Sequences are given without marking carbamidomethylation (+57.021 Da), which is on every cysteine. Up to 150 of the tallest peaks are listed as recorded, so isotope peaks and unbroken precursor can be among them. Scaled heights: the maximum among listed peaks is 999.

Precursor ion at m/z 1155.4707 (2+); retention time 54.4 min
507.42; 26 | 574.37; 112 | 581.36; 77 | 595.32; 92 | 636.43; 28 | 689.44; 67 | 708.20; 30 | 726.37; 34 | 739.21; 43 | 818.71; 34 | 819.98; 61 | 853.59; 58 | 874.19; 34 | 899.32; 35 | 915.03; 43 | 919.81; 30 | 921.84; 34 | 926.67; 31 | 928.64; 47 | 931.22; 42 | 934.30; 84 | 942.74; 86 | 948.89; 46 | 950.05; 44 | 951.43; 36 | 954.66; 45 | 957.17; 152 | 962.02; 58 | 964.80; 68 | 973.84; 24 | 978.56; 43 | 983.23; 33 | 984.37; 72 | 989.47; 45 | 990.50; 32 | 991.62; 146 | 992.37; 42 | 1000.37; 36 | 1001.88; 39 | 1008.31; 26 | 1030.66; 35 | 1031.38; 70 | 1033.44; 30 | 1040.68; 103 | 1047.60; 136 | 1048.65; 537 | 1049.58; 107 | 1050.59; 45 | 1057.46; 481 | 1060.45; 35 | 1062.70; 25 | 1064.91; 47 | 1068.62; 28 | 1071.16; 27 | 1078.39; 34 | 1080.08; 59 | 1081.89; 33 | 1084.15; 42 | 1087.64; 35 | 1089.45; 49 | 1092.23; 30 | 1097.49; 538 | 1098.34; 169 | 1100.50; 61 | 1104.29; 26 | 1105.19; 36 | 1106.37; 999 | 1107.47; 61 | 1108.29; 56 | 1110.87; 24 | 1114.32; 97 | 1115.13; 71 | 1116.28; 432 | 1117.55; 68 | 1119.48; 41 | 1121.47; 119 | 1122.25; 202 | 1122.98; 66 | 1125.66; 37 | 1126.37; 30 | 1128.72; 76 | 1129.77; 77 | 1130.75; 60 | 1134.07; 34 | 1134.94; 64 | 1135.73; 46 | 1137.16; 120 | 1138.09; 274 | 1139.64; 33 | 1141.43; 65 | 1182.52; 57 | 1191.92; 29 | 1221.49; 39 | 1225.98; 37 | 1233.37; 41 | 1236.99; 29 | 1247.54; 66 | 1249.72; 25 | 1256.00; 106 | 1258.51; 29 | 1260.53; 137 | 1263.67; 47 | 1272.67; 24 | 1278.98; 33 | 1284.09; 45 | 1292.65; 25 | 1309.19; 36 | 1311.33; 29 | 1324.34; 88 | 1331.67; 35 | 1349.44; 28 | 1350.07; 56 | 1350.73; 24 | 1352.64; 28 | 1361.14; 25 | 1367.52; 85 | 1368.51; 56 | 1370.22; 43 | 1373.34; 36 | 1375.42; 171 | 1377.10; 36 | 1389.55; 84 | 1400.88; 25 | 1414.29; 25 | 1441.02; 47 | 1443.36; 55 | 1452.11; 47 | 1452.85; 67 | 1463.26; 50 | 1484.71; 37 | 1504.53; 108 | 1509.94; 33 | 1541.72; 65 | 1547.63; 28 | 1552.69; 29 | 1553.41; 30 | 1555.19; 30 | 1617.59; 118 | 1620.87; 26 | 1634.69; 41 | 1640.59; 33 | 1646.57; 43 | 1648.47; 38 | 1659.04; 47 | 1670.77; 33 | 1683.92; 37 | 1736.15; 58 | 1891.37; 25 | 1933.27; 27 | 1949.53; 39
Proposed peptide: NDS[Phospho]S[Phospho]ELEDLSELEDLKDAK [99%]
Mods: phosphorylation on S3 and phosphorylation on S4
Formula: C88H146N22O46P2
Precursor error: +1.4 ppm
Backbone bonds with an ion: 8 of 18
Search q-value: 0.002
Source protein: SWI/SNF-related matrix-associated actin-dependent regulator of chromatin subfamily A containing DEAD/H box 1 (Smarcad1, Q04692)
Location: 142-160
Taxon: Mus musculus
Precursor neutral mass: 2308.927 Da
Order not fixed by the main ion series: N1-D2, S4-E5, L9-S10, L12-K19
Assigned peaks: 931.22 is y8, 1060.45 is y9, 1260.53 is y11, 1375.42 is y12, 1504.53 is y13, 1617.59 is y14, 957.17 is y16 2+, 1040.68 is y17 2+, 708.20 is b6-H3PO4, 574.37 is y5 or y10 2+, 1106.37 is precursor-H3PO4 2+

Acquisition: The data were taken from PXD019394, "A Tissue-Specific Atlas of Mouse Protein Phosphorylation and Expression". Sample organism: Mus musculus. Sample conditions: run type: fraction series; material: testis; extract: phosphopeptides, SCX-IMAC enrichment; fraction: 4. Digestion of the proteins employed trypsin. The mass spectrometer used was LTQ Orbitrap, with CID as the fragmentation method. Expect fragment mass errors of up to 0.5 m/z.